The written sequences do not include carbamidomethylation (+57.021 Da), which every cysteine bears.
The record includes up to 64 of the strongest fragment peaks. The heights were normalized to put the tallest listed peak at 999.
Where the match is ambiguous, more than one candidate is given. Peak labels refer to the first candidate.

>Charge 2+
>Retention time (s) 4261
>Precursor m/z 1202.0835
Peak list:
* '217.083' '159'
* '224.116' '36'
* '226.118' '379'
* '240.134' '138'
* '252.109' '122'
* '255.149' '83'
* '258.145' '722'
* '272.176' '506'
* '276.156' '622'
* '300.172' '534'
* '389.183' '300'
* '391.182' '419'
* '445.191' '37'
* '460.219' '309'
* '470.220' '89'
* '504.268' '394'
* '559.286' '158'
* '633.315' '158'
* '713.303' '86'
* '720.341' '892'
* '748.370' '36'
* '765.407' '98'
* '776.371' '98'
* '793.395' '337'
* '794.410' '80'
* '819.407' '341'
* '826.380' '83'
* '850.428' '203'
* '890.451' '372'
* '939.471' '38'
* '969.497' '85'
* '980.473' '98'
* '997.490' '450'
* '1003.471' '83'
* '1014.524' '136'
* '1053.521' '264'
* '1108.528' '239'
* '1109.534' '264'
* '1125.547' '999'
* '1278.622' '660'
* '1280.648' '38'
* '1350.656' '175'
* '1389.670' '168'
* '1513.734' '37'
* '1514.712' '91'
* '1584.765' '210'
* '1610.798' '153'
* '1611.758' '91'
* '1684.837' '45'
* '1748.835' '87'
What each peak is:
* 276.156 = y2
* 391.182 = y3
* 504.268 = y4
* 633.315 = y5
* 720.341 = y6
* 819.407 = y7
* 890.451 = y8
* 1053.521 = y9
* 1278.622 = y11
* 1610.798 = y14
* 300.172 = b2
* 793.395 = b6
* 850.428 = b7
* 997.490 = b8
* 1125.547 = b9
* 1350.656 = b11
* 1513.734 = b12
* 1584.765 = b13
* 258.145 = y2-H2O
* 1389.670 = y12-NH3
* 776.371 = b6-NH3
* 980.473 = b8-NH3
* 1108.528 = b9-NH3
* 748.370 = b12-H2O²⁺
* 272.176 = a2
* 765.407 = a6
* 969.497 = a8
* 217.083 = internal SE
* 224.116 = internal NH-CO
* 226.118 = internal QP
* 252.109 = internal NH
* 389.183 = internal PQY
* 445.191 = internal SELD
* 460.219 = internal PQYA
* 559.286 = internal PQYAV
* 1109.534 = b9-NH3 isotope
Hits:
- WLIENHGFQPQYAVSELDEK | near certain, 99%
Molecular formula: C110H159N27O34 | Cleavages seen: 13 of 19 | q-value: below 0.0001 | From protein: Delta(24)-sterol reductase (DIM, Q39085) | Species: Arabidopsis thaliana | Observed mass: 2402.152 Da | Residues whose order the peaks leave open: W1-L2, I3-H6, P10-Q11, E19-K20

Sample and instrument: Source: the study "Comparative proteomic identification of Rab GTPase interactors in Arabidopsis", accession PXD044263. Species sampled: Arabidopsis thaliana. Conditions of this sample: strain: Col-0; material: roots; treatment: naphthyl acetic acid; dose: 5 µM; time: 3 days after treatment (17 days growth); medium: 0.3x Murashige and Skoog, 1% sucrose, liquid; extract: anti-GFP co-immunoprecipitation of crosslinked microsomes. Digestion enzyme: trypsin. Instrument = Q Exactive.